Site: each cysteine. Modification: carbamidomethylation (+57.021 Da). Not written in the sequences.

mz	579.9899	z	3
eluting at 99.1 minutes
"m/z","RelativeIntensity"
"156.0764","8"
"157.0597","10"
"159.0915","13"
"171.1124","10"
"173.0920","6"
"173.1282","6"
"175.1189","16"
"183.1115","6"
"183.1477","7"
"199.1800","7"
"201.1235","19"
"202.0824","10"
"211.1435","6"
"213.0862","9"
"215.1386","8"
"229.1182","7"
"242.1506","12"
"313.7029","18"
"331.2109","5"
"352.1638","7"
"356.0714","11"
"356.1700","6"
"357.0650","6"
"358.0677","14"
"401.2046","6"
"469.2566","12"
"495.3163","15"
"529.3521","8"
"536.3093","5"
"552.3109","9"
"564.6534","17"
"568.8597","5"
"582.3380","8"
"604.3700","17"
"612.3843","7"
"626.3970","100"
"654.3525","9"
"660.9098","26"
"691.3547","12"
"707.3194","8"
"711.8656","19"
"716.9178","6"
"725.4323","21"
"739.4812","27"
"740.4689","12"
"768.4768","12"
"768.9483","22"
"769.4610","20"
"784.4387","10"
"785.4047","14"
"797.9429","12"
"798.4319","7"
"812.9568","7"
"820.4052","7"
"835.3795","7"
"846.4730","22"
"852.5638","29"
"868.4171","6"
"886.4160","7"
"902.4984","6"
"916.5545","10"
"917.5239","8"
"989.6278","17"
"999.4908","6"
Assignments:
| m/z | ion |
|---|---|
| 175.1189 | y1 +R |
| 529.3521 | y4 +LIQ |
| 626.3970 | y5 +P |
| 313.7029 | y5^2+ |
| 739.4812 | y6 +I |
| 852.5638 | y7 +I |
| 989.6278 | y8 +H |
| 495.3163 | y8^2+ |
| 604.3700 | y10^2+ +AF |
| 660.9098 | y11^2+ +I |
| 725.4323 | y12^2+ +E |
| 768.9483 | y13^2+ +S |
| 202.0824 | b3 +GGS |
| 999.4908 | b10 |
| 716.9178 | y12-NH3^2+ |
| 183.1477 | int(IP-CO) |
| 211.1435 | int(IP) |
| 242.1506 | int(IQ) |
| 356.1700 | int(AFH) |
| 401.2046 | int(SEIA) |
| 469.2566 | int(IAFH) |
Call: GGSSEIAFHIIPLIQR
Certainty: 0.99
Other contenders: none close
Calculated monoisotopic mass: 1736.9574 Da
Share of listed intensity explained: 48%
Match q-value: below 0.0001
Measured neutral mass: 1736.948 Da
Residues the ladder does not order: G1-S3, A7-F8, L13-Q15

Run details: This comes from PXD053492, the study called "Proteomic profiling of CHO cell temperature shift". In terms of species, the sample is from Cricetulus griseus. Sample conditions: strain: CHO-K1 (monoclonal antibody producing); material: cells; medium: SFM-II; treatment: temperature shift to 31 °C. Enzymatic digestion was performed using trypsin. Which instrument and fragmentation? Orbitrap Eclipse and HCD.